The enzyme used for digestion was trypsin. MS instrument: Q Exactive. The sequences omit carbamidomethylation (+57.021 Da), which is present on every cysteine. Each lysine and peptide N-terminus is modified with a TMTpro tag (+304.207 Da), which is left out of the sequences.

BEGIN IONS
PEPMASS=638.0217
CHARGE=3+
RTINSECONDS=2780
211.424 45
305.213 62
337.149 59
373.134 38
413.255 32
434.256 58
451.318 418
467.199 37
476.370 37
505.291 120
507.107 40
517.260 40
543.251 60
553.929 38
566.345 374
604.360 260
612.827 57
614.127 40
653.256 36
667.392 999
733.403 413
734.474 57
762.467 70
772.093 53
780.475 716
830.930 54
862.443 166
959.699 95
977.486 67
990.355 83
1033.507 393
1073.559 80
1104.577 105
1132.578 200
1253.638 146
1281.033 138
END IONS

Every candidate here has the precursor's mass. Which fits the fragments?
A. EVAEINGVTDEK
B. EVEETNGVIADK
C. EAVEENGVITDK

EAVEENGVITDK, labeled C.

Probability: 0.99
Fragment assignments: 451.32 = y1 | 566.35 = y2 | 667.39 = y3 | 780.48 = y4 | 434.26 = b1 | 505.29 = b2 | 604.36 = b3 | 733.40 = b4 | 862.44 = b5 | 1033.51 = b7 | 1132.58 = b8 | 762.47 = y4-H2O | 1104.58 = a8 | 373.13 = internal-EEN | 305.21 = whole tag